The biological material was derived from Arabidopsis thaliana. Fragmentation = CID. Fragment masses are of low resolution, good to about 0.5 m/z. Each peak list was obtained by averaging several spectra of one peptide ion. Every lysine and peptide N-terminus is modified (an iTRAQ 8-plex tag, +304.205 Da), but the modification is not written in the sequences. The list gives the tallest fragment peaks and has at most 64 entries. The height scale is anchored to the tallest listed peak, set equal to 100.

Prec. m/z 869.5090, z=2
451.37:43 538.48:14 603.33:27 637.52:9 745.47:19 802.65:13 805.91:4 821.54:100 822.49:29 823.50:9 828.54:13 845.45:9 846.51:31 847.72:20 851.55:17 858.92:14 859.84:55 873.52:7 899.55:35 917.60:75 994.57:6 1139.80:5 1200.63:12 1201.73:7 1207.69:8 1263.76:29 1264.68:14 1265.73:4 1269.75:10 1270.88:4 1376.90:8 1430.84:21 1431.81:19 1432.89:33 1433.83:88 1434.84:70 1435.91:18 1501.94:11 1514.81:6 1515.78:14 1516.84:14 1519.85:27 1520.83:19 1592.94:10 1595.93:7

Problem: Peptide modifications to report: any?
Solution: The answer is no.

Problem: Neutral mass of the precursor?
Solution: 1737.003 Da, obtained as 2 × (m/z − 1.00728).

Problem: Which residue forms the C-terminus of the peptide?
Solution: It is lysine (K).

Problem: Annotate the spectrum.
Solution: 451.37 (y1 +K), 538.48 (y2 +S), 821.54 (y4 +PW), 1263.76 (y9), 1376.90 (y10 +L), 745.47 (b5), 846.51 (b6 +T), 917.60 (b7 +A), 1200.63 (b9 +PW), 828.54 (b6-H2O), 899.55 (b7-H2O), 1269.75 (b10-H2O), 822.49 (y4 isotope), 1201.73 (b9 isotope), 1264.68 (y9 isotope), 1270.88 (b10-H2O isotope)

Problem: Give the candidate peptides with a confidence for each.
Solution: GLGVNTAPWSK
Confidence: very strong, 99%

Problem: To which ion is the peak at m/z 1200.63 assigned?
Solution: The peak at m/z 1200.63 belongs to b9, i.e. the first 9 residues (GLGVNTAPW), charge 1+.

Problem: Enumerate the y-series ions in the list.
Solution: y1, y2, y4, y9 and y10.

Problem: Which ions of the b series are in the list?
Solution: b5, b6, b7 and b9.

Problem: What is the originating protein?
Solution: Translation initiation factor IF-2, chloroplastic (At1g17220, Q9SHI1), residues 120 to 130.